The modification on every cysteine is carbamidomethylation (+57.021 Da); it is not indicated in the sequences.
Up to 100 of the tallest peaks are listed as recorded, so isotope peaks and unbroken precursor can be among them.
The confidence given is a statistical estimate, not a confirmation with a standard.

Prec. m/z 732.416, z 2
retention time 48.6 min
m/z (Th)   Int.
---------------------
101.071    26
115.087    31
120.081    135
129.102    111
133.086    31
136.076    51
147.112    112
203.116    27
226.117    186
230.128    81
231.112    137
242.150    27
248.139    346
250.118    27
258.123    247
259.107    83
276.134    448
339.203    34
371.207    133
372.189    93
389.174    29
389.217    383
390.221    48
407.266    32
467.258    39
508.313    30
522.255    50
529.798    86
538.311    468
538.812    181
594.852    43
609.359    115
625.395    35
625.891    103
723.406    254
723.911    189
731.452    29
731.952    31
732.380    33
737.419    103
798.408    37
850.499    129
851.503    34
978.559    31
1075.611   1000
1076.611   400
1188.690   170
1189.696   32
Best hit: QFLPQLQTTFLK
Probability correct: 99%
Elemental formula: C70H110N16O18
From protein: TOG domain-containing protein (NEZAVI_LOCUS11281, A0A9P0HI52)
Protein positions: 2322-2333
Protein's organism: Nezara viridula
Measured neutral mass: 1462.817 Da
Order taken from the database: Q1-F2, F10-L11
Fragment annotation: 101.07 [a1]; 120.08 [imm(F)]; 129.10 [y1-H2O]; 147.11 [y1]; 226.12 [int PQ]; 242.15 [int QL]; 248.14 [a2]; 258.12 [b2-H2O]; 259.11 [b2-NH3]; 276.13 [b2]; 339.20 [int LPQ]; 371.21 [b3-H2O]; 372.19 [b3-NH3]; 389.22 [b3]; 390.22 [b3 isotope]; 407.27 [y3]; 467.26 [int PQLQ]; 508.31 [y4]; 529.80 [y9-NH3++]; 538.31 [y9++]; 538.81 [y9++ isotope]; 594.85 [y10++]; 609.36 [y5]; 723.41 [precursor-H2O++]; 723.91 [precursor-H2O++ isotope]; 737.42 [y6]; 850.50 [y7]; 851.50 [y7 isotope]; 978.56 [y8]; 1075.61 [y9]; 1076.61 [y9 isotope]; 1188.69 [y10]; 1189.70 [y10 isotope]

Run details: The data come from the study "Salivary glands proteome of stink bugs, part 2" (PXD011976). Organism of origin: Nezara viridula. Experimental condition: material: salivary glands; sex and stage: mature female; extract: soluble protein extract, trypsin digest. The digestion used trypsin. The data come from Q Exactive Plus.